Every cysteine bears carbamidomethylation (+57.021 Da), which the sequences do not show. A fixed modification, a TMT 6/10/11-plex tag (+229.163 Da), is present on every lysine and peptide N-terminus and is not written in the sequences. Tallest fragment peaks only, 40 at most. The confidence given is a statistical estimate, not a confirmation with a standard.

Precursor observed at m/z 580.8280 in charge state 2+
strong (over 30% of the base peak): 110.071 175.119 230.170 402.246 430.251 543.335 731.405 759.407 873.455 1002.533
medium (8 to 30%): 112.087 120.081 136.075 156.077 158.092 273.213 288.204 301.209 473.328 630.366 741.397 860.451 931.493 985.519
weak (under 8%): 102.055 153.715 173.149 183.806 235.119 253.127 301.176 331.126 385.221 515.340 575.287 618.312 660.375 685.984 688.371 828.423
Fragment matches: 230.170 is intact tag, 175.119 is y1, 430.251 is b2, 759.407 is b5, 731.405 is y6, 402.246 is y3, 543.335 is b3, 630.366 is b4, 301.209 is b1, 158.092 is y1-NH3, 273.213 is a1, 860.451 is y7, 741.397 is b5-H2O, 112.087 is R-NH3 immonium, 385.221 is y3-NH3, 515.340 is a3, 102.055 is E immonium
Putative peptide: AEISELNR
Match confidence: 0.95
Calculated monoisotopic mass: 1159.6400 Da | Mass error: +1.3 ppm | Intensity explained: 63% | Bond coverage: 6 of 7 | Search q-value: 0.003 | Protein's organism: Homo sapiens | Precursor neutral mass: 1159.641 Da

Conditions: Species: Homo sapiens. Enzyme: trypsin.